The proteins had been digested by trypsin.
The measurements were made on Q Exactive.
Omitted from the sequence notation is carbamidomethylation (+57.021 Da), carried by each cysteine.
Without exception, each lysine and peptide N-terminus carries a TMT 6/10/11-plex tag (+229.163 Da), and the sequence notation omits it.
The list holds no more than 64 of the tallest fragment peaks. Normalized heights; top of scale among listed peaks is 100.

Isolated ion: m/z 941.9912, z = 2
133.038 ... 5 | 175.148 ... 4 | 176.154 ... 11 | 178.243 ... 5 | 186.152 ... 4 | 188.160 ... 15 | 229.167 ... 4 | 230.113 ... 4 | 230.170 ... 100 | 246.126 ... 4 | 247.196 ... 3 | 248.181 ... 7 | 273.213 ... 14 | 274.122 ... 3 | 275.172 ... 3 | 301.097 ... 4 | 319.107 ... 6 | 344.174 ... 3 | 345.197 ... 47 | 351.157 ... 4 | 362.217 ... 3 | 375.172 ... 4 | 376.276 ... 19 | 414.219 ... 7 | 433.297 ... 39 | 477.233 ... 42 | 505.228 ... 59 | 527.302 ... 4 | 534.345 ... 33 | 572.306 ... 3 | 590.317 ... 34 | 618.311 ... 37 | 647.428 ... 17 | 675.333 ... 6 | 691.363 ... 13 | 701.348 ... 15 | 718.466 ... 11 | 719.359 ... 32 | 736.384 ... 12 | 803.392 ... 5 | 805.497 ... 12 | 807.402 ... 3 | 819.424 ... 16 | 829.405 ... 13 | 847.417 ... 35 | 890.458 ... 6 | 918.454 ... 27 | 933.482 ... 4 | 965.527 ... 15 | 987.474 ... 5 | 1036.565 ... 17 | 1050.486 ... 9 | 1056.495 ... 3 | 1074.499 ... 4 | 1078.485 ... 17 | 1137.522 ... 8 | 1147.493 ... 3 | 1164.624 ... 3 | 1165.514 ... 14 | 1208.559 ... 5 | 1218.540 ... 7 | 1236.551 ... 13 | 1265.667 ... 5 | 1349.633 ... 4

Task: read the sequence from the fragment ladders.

The uncharged mass of the precursor at m/z 941.9912 (2+) is 1881.968 Da.

The y ions, taken from the C-terminus, build up from water plus a proton (19.018):
y1 376.276: +357.258 = K(+229.16)
y2 433.297: +57.021 = G
y3 534.345: +101.048 = T
y4 647.428: +113.083 = L/I
y5 718.466: +71.038 = A
y6 805.497: +87.031 = S
y7 965.527: +160.030 = C(+57.02)
y8 1036.565: +71.038 = A
y9 1164.624: +128.059 = Q
y10 1265.667: +101.043 = T
Whole peptide (MH+) minus the last y ion: 617.31 = a gap, left open

b ladder, read from the N-terminal end, beginning with a proton (1.007):
b1 345.197: +344.190 = D with the terminal +229.16
b2 505.228: +160.031 = C(+57.02)
b3 618.311: +113.083 = L/I
b4 719.359: +101.048 = T
b5 847.417: +128.058 = Q
b6 918.454: +71.037 = A
b7 1078.485: +160.031 = C(+57.02)
b8 1165.514: +87.029 = S
b9 1236.551: +71.037 = A
b10 1349.633: +113.082 = L/I
Final b -> MH+ less water: 515.33 = a gap, left open

For the matched peptide, DCLTQACSALTGK, the calculated mass is 1881.969 Da. The mass differences alone cannot distinguish L from I.

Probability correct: 0.99
Interpreted peaks: 230.11 (internal TQ) | 230.17 (intact tag) | 246.13 (internal CL-CO) | 274.12 (internal CL) | 301.10 (internal ACS-H2O) | 319.11 (internal ACS) | 345.20 (b(1)) | 375.17 (internal CLT) | 376.28 (y(1)) | 433.30 (y(2)) | 477.23 (a(2)) | 505.23 (b(2)) | 534.35 (y(3)) | 590.32 (a(3)) | 618.31 (b(3)) | 647.43 (y(4)) | 691.36 (a(4)) | 701.35 (b(4)-H2O) | 718.47 (y(5)) | 719.36 (b(4)) | 805.50 (y(6)) | 819.42 (a(5)) | 829.41 (b(5)-H2O) | 847.42 (b(5)) | 890.46 (a(6)) | 918.45 (b(6)) | 933.48 (precursor-NH3 2+) | 965.53 (y(7)) | 1036.57 (y(8)) | 1050.49 (a(7)) | 1078.49 (b(7)) | 1137.52 (a(8)) | 1164.62 (y(9)) | 1165.51 (b(8)) | 1208.56 (a(9)) | 1218.54 (b(9)-H2O) | 1236.55 (b(9)) | 1265.67 (y(10)) | 1349.63 (b(10))